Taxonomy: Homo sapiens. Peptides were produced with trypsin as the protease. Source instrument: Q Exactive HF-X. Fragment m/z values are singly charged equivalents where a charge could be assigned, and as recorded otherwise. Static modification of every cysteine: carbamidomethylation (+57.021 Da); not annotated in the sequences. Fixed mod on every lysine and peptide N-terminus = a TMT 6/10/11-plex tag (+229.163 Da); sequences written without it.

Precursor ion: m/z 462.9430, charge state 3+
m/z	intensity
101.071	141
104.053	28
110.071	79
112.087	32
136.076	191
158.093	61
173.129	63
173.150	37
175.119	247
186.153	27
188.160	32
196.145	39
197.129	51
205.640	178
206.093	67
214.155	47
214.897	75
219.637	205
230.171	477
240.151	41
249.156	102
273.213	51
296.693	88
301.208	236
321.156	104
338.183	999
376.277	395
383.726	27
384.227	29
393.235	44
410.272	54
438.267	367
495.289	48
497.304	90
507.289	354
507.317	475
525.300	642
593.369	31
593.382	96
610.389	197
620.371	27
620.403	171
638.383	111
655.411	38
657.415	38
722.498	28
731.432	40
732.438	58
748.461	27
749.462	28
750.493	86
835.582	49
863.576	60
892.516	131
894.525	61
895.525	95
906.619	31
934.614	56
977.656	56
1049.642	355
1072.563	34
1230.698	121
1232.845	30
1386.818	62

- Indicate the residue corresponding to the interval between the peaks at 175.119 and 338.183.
  The spacing comes out at 163.064. That corresponds to tyrosine (Y), residue mass 163.063.

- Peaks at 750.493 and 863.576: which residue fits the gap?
  Spacing 113.083 -> leucine or isoleucine (L/I), residue mass 113.084.

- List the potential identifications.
  YKLADYR
Certainty: confident

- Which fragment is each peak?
  112.087 R-NH3 immonium; 136.076 Y immonium; 158.093 y1-NH3; 175.119 y1; 230.171 intact tag; 321.156 y2-NH3; 338.183 y2; 393.235 b1; 657.415 int KLAD; 722.498 a2; 750.493 b2; 835.582 a3; 863.576 b3; 906.619 a4; 934.614 b4; 1049.642 b5; 1386.818 p